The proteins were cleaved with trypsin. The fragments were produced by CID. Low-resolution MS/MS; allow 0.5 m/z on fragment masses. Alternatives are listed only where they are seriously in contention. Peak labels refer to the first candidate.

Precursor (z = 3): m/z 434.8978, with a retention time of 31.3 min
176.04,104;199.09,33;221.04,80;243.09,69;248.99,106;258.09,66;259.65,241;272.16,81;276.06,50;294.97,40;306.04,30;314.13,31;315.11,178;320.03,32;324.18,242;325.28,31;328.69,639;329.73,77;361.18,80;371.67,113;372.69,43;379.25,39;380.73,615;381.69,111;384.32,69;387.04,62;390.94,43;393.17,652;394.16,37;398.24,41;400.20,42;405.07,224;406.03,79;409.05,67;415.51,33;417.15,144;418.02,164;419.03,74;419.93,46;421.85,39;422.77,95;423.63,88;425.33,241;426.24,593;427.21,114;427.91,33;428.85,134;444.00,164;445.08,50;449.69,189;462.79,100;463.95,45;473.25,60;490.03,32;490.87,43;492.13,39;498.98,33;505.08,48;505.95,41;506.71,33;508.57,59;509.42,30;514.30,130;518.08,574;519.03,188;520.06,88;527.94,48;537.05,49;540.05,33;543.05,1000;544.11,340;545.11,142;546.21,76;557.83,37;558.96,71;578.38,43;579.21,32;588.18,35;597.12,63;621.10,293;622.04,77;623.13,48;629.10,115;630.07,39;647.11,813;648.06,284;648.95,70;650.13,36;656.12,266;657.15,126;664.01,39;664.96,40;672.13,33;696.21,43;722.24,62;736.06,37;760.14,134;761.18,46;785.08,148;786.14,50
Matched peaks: {"259.65": "y4++", "272.16": "b5++", "315.11": "b3 or y5-H2O++", "324.18": "y5++", "328.69": "b6++", "371.67": "y6-H2O++", "380.73": "y6++", "387.04": "y3-H2O", "393.17": "b7++", "405.07": "y3", "406.03": "y3 M+1", "428.85": "prec-H2O+++", "444.00": "b4", "445.08": "b4 M+1", "449.69": "b8++", "514.30": "b9++", "518.08": "y4", "519.03": "y4 M+1", "543.05": "b5", "544.11": "b5 M+1", "629.10": "y5-H2O", "647.11": "y5", "648.06": "y5 M+1", "656.12": "b6", "657.15": "b6 M+1", "760.14": "y6", "761.18": "y6 M+1"}
ID: KGEEVLEIEEK, 0.99
PTMs: none
Elemental formula: C56H95N13O22
Precursor error: +0.1 ppm
Explained intensity: 59%
Observed mass: 1301.672 Da
Order taken from the database: K1-E4, E10-K11